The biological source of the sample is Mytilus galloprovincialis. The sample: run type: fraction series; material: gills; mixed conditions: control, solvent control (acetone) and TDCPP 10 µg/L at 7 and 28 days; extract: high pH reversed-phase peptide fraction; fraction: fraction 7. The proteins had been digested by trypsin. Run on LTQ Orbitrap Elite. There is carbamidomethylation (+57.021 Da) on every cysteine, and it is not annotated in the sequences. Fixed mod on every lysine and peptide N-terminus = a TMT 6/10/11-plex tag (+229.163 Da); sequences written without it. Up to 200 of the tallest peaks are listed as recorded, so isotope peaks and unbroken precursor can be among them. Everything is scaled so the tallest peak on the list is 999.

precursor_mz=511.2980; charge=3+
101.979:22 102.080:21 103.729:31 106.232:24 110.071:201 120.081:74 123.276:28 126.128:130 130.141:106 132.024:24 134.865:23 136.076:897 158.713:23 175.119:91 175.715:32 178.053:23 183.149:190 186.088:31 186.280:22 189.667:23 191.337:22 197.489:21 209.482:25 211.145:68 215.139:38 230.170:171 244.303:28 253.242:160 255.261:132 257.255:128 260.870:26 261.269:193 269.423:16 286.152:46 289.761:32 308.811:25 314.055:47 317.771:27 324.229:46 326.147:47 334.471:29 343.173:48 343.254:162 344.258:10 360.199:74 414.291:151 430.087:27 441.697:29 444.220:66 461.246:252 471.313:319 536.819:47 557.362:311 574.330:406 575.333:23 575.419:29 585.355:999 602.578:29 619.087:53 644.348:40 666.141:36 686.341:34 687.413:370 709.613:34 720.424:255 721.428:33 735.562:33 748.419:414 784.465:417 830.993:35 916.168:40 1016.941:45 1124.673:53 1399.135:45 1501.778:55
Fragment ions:
  585.36 b4
  136.08 imm Y
  784.47 y7
  748.42 b5
  574.33 y5
  687.41 y6
  471.31 b3
  557.36 a4
  720.42 a5
  461.25 y4
  183.15 internal PL-CO
  230.17 whole tag
  343.25 b1
  414.29 b2
  126.13 reporter
  130.14 reporter
  175.12 y1
  360.20 y3
  211.15 internal PL
  444.22 y4-NH3
  343.17 y3-NH3
  286.15 y2-NH3
  324.23 internal PLL
  215.14 internal LT
  721.43 a5 iso1
  186.09 internal GQ
  575.33 y5 iso1
  344.26 b1 iso1
Rank 1: LAGNYPLLTGQR (confident, 99%)
Elemental formula: C66[13C]4H115N18[15N]O19; Calculated monoisotopic mass: 1530.8721 Da; Matched intensity: 74%; Backbone bonds with an ion: 10 of 11; Order not fixed by the main ion series: G10-Q11